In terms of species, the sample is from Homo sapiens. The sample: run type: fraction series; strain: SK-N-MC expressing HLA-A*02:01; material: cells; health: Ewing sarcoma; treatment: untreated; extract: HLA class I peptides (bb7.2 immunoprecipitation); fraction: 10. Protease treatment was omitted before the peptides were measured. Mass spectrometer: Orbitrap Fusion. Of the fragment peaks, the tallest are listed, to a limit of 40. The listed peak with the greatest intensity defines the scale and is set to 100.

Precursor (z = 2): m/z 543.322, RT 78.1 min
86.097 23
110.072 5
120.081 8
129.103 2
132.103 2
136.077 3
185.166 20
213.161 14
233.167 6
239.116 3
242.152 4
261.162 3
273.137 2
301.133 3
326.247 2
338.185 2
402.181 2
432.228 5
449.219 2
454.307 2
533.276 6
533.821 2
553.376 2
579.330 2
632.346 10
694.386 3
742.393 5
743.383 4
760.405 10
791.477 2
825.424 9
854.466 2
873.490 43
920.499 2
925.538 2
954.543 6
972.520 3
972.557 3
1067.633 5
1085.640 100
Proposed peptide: LVLQVTHYL (0.99)
PTMs: none; Formula: C52H84N12O13; Calculated monoisotopic mass: 1084.6281 Da; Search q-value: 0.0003; Organism: Homo sapiens; Precursor neutral mass: 1084.629 Da
Explained peaks: imm. L/I = 86.097; imm. H = 110.072; y1+ = 132.103; imm. Y = 136.077; a2+ = 185.166; b2+ = 213.161; internal TH = 239.116; internal LQ = 242.152; internal HY-CO = 273.137; internal HY = 301.133; b3+ = 326.247; internal VTH = 338.185; internal THY = 402.181; y3+ = 432.228; b4+ = 454.307; y4+ = 533.276; b5+ = 553.376; y5+ = 632.346; y6-H2O+ = 742.393; y6-NH3+ = 743.383; y6+ = 760.405; b7+ = 791.477; y7+ = 873.490; b8+ = 954.543; y8+ = 972.557; precursor+ = 1085.640